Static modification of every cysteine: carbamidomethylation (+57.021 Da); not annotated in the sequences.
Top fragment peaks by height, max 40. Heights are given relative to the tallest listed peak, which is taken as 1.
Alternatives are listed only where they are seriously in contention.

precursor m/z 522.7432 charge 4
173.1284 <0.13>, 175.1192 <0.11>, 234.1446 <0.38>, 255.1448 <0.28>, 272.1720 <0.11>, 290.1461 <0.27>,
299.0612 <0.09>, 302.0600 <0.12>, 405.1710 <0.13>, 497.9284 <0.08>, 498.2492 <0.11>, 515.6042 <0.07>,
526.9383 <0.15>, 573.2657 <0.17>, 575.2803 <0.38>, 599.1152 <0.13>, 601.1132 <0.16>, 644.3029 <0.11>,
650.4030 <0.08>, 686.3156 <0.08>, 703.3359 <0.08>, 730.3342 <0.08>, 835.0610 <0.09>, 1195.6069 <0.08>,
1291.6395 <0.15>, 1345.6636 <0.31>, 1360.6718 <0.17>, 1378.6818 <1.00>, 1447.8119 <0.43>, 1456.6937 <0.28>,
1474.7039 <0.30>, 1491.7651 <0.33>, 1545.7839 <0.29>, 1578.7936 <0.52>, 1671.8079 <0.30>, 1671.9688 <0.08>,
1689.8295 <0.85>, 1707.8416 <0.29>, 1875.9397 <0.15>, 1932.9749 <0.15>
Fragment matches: 234.1446 y(2) +SK; 573.2657 y(5) +HSD; 644.3029 y(6) +A; 1291.6395 y(12); 1378.6818 y(13) +S; 1491.7651 y(14) +L; 497.9284 y(14)+++; 1578.7936 y(15) +S; 526.9383 y(15)+++; 1707.8416 y(16) +E; 1360.6718 y(13)-H2O; 1689.8295 y(16)-H2O; 1875.9397 y(18)-H3PO4; 1932.9749 y(19)-H3PO4; 498.2492 parent-H3PO4++++
Top hit: GGS[+79.9663]VESLSGRPHSLAHSDSK (80%); else GGSVES[+79.9663]LSGRPHSLAHSDSK (10%); else GGSVESLSGRPHS[+79.9663]LAHSDSK (10%)
Source protein: Mitogen-activated protein kinase kinase kinase 7 (LOC113121010, A0A6P6RPN8); Neutral mass: 2086.944 Da

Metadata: Biological source: Carassius carassius. Experimental condition: material: brain; extract: phosphopeptides (TiO2 enrichment). Digestion protease: trypsin. The instrument used was Q Exactive.